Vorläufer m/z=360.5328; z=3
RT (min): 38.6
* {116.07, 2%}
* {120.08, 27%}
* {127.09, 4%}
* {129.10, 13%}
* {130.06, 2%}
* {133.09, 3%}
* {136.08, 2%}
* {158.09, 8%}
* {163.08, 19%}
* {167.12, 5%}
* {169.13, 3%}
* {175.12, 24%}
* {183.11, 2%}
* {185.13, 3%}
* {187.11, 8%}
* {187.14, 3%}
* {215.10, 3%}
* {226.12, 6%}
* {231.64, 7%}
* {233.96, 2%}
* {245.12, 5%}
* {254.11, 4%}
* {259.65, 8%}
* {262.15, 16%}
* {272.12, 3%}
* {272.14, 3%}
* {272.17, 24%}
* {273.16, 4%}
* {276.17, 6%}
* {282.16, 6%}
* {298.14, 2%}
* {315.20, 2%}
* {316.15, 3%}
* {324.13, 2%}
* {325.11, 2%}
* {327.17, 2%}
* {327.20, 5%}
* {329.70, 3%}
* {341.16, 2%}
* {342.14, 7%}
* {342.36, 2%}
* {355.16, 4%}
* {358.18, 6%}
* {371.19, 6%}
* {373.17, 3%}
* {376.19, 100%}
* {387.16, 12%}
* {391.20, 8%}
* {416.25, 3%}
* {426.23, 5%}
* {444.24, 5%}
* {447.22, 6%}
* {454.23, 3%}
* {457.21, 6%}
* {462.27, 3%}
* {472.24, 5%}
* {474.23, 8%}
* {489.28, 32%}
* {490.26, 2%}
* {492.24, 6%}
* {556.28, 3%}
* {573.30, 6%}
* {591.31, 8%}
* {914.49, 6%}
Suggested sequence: FKDVTINSR [very high]
Molecular formula: C47H78N14O15; Theoretical neutral mass: 1078.5771 Da; Explained intensity: 54%; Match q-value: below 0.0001; Protein match: Photosystem II stability/assembly factor (CHLRE_06g273700v5, A0A2K3DNI1); Protein positions: 320-328; Taxon: Chlamydomonas reinhardtii; Observed mass: 1078.577 Da
Peak identities:
376.19	y3
489.28	y4
120.08	imm F
175.12	y1
262.15	y2
187.11	DV-CO internal
158.09	y1-NH3
591.31	b5
391.20	b3
573.30	b5-H2O
276.17	b2
358.18	y3-H2O
245.12	y2-NH3
444.24	KDVT internal
316.15	DVT internal
215.10	DV internal
462.27	a4
490.26	b4
298.14	DVT-H2O internal

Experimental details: Sample origin: Chlamydomonas reinhardtii. The protein sample was treated with trypsin for digestion. MS/MS acquired on Orbitrap Fusion.